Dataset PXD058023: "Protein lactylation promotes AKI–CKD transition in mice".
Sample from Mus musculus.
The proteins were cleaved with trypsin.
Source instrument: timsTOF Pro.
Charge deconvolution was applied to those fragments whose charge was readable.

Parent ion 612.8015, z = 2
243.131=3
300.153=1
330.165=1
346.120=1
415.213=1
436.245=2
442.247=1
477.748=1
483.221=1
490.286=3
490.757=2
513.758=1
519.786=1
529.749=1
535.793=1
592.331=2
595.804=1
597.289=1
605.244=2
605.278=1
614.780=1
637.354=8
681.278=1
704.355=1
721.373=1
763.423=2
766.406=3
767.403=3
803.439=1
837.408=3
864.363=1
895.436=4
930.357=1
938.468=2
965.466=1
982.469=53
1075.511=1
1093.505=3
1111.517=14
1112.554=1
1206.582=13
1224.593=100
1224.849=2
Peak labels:
- b2, 243.131
- b3, 330.165
- y7-NH3^2, 483.221
- y3, 490.286
- y4, 637.354
- y6, 895.436
- y7, 982.469
- y8-H2O, 1093.505
- y8, 1111.517
- precursor, 1224.593
Peptide: IESEEFK[hydroxyisobutyryl]EK (confidence 0.75); IESEEFKEK[hydroxyisobutyryl] (confidence 0.15)
Localization is not certain.